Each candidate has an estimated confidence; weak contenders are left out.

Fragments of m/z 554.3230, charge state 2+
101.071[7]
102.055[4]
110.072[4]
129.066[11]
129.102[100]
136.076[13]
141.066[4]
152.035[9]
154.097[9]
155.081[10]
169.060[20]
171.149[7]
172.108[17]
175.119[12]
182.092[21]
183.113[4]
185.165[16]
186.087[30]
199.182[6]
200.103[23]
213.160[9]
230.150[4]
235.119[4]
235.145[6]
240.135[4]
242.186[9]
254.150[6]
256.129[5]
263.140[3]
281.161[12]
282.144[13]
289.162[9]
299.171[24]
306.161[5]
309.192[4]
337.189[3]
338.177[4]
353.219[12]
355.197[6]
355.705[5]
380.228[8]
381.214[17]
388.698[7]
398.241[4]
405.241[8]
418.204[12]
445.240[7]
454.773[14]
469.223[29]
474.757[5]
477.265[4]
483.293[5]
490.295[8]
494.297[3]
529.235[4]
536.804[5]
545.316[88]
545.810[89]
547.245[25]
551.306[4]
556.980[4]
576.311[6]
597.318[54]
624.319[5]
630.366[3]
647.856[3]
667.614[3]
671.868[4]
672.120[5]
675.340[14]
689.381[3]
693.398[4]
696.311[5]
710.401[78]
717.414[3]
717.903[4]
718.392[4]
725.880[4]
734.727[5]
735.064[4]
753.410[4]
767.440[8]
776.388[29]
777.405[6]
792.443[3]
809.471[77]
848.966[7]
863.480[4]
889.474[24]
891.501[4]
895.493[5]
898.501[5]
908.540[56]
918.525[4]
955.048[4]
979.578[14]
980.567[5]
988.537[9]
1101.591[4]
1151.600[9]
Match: QAVVLKYMR
Assignment confidence: secure
Not ruled out: nothing close
Chemical formula: C50H86N14O12S
Monoisotopic mass: 1106.6270 Da
Error: +4.0 ppm
Intensity explained: 56%
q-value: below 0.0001
From protein: Uncharacterized protein (Amuc_0126, B2ULS6)
Residues: 473-481
Measured neutral mass: 1106.631 Da
Fragment annotation: 101.071 [a1] | 136.076 [immonium Y] | 172.108 [a2] | 175.119 [y1] | 182.092 [b2-H2O] | 185.165 [internal-VL-CO] | 200.103 [b2] | 213.160 [internal-VL] | 242.186 [internal-LK] | 281.161 [b3-H2O] | 282.144 [b3-NH3] | 299.171 [b3] | 306.161 [y2] | 355.705 [y5(2+)] | 380.228 [b4-H2O] | 381.214 [b4-NH3] | 398.241 [b4] | 405.241 [y6(2+)] | 454.773 [y7(2+)] | 469.223 [y3] | 490.295 [y8(2+)] | 494.297 [b5-NH3] | 545.316 [precursor-H2O(2+)] | 545.810 [precursor-NH3(2+)] | 597.318 [y4] | 710.401 [y5] | 792.443 [y6-NH3] | 809.471 [y6] | 908.540 [y7] | 979.578 [y8]

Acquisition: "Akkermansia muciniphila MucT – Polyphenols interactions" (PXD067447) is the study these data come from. The biological source of the sample is Akkermansia muciniphila ATCC BAA-835. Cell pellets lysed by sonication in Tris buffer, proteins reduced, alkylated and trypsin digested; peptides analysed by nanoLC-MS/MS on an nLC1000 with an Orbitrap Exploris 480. The protease here was trypsin. Run on Orbitrap Exploris 480, fragmented with HCD.